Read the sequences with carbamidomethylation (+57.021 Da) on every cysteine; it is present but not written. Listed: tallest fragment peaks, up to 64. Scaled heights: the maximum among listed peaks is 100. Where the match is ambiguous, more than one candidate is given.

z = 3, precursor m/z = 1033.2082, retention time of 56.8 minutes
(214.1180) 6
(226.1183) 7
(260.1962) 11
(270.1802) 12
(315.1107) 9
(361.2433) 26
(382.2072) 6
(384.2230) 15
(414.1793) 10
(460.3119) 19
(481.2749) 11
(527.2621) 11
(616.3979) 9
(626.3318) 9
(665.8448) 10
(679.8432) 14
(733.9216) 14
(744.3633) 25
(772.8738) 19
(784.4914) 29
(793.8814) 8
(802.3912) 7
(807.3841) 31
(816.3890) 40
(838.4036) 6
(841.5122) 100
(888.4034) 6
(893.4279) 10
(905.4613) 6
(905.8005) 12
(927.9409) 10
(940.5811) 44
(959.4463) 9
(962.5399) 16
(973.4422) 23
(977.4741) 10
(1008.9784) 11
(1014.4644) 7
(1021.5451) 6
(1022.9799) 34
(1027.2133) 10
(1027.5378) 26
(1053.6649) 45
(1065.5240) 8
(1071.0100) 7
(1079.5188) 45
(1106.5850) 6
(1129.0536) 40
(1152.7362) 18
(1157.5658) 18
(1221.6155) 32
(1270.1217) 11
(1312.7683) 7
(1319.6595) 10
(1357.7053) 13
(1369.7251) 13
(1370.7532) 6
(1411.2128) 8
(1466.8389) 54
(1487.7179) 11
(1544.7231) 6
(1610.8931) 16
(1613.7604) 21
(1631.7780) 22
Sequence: LGVNPPIRDSGDHEGSPGCVLVGPAGVVTLK (confidence 0.99)
Chemical formula: C134H221N39O43S
Theoretical neutral mass: 3096.6026 Da
Intensity explained: 86%
Cleavages seen: 21 of 30
Protein match: Phosphate propanoyltransferase (Moth_1181, Q2RJ94)
Neutral mass: 3096.603 Da
Matched peaks: 214.1180 is internal VN, 226.1183 is internal GPA, 260.1962 is y2, 270.1802 is b3, 315.1107 is internal PGC, 361.2433 is y3, 384.2230 is b4, 414.1793 is internal PGCV, 460.3119 is y4, 481.2749 is b5, 527.2621 is internal PGCVL, 616.3979 is y6, 626.3318 is internal PGCVLV, 679.8432 is b13++, 733.9216 is y15++, 744.3633 is b14++, 772.8738 is b15++, 784.4914 is y8, 807.3841 is b16-H2O++, 816.3890 is b16++, 841.5122 is y9, 893.4279 is b18++, 940.5811 is y10, 962.5399 is b9, 973.4422 is b19++, 1014.4644 is b20-NH3++, 1022.9799 is b20++, 1027.5378 is prec-NH3+++, 1053.6649 is y11, 1071.0100 is b21-NH3++, 1079.5188 is b21++, 1106.5850 is b11, 1129.0536 is b22++, 1152.7362 is y12, 1157.5658 is b23++, 1221.6155 is b12, 1270.1217 is b26++, 1312.7683 is y13, 1319.6595 is b27++, 1357.7053 is y27++, 1466.8389 is y15, 1487.7179 is b14, 1610.8931 is y17, 1613.7604 is b16-H2O, 1631.7780 is b16

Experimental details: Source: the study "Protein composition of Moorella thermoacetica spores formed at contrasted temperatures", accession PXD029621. The analysed material came from Moorella thermoacetica ATCC 39073. Spores lysed by bead beating, proteins given a short SDS-PAGE migration and in-gel trypsin digestion; nanoLC C18 75-min gradient on a Q Exactive Plus, data-dependent HCD, label-free spectral counting. Sample conditions: strain: ATCC 39073; material: spores; treatment: sporulation at 55 °C; medium: meat liver agar; extract: total spore protein extract. Digested with trypsin. Fragmentation by HCD; spectra measured on Exactive Plus.